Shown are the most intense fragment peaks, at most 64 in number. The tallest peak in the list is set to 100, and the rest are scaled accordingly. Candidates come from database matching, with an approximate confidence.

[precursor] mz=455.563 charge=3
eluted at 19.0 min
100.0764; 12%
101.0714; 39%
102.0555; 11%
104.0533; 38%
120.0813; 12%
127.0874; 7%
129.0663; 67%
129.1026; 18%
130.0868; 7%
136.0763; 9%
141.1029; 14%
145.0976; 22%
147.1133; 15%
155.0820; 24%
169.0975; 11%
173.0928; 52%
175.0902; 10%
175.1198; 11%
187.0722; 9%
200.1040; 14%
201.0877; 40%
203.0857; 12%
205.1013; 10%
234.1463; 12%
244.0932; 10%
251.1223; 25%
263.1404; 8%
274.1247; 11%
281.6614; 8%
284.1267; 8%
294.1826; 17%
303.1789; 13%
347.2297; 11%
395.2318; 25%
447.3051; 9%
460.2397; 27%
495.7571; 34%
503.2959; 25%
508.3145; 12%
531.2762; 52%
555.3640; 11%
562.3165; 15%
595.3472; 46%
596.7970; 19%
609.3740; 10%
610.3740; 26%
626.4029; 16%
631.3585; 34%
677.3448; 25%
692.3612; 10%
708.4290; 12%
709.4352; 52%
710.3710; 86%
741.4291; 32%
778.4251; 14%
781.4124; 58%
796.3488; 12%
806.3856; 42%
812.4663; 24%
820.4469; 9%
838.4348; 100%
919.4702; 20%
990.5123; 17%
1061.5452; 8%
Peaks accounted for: 175.1198 is y1 +R, 303.1789 is y2 +Q, 562.3165 is y4 +MK, 281.6614 is y4²⁺, 677.3448 is y5 +D, 806.3856 is y6 +E, 919.4702 is y7 +L, 460.2397 is y7²⁺, 990.5123 is y8 +A, 495.7571 is y8²⁺, 1061.5452 is y9 +A, 531.2762 is y9²⁺, 596.7970 is y10²⁺ +M, 173.0928 is b2 +AT, 155.0820 is b2-H2O, 145.0976 is a2, 274.1247 is int MAA, 101.0714 is imm(Q), 102.0555 is imm(E), 104.0533 is imm(M)
Ranking: {"ATMAALEDMKQR": "confident, 99%"}
Chemical formula: C55H97N17O19S2; Explained intensity: 33%; Source protein: Indolepyruvate oxidoreductase subunit IorA (DVU_1951, Q72AP1); Taxon: Nitratidesulfovibrio vulgaris; Measured neutral mass: 1363.667 Da
Probable second peptide in the scan: AGADSLTFK [z=2] - 129.0663 is b2, 147.1133 is y1, 200.1040 is b3, 294.1826 is y2, 395.2318 is y3, 508.3145 is y4, 595.3472 is y5, 710.3710 is y6, 781.4124 is y7, 838.4348 is y8

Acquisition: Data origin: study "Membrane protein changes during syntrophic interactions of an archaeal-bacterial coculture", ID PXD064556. Species listed for the study: Nitratidesulfovibrio vulgaris str. Hildenborough and Methanococcus maripaludis S2. Conditions of this sample: material: whole cells; medium: CCMA medium, anaerobic, 37 °C; time: stationary phase. Digest: trypsin. MS/MS on Orbitrap Exploris 480, fragmentation by HCD.